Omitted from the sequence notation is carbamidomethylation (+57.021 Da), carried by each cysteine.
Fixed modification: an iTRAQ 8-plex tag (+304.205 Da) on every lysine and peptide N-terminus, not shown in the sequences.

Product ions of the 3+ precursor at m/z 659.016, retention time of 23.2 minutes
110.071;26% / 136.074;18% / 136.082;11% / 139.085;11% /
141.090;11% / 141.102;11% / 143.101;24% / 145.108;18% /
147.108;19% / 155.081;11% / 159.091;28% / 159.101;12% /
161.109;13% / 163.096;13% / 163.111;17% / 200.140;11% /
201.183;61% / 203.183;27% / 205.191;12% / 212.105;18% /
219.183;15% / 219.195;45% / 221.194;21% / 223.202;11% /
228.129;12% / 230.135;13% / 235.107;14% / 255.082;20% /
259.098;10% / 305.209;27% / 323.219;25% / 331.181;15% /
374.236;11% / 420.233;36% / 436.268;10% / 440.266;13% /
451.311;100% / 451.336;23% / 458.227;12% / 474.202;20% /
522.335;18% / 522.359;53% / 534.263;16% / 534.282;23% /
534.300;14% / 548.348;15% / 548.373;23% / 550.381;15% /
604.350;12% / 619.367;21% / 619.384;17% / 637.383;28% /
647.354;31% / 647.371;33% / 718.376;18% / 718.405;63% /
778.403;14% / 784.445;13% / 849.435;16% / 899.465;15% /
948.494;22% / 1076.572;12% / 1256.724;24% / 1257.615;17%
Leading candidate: N[+0.9840]GGIAPGGFN[+0.9840]FDAK (fairly confident)
PTMs: deamidation on N1 and deamidation on N10; Theoretical neutral mass: 1974.0308 Da; Share of listed intensity explained: 33%; Measured neutral mass: 1974.026 Da
Labelled peaks: 212.11 (internal PGG), 420.23 (b1), 451.31 (y1), 474.20 (internal PGGFN[+0.9840]), 522.36 (y2), 534.28 (b3), 619.37 (y3-H2O), 637.38 (y3), 647.37 (b4), 718.41 (b5), 778.40 (y13^2), 784.45 (y4), 899.47 (y5), 1076.57 (b9)

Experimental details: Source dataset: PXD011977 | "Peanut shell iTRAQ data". Biological source: Arachis hypogaea. Recorded for this sample: run type: fraction series; material: shell; extract: high-pH reversed-phase peptide fraction; itraq channels: mixed treatment conditions. Proteins were digested with trypsin. Note that the instrument was TripleTOF 5600.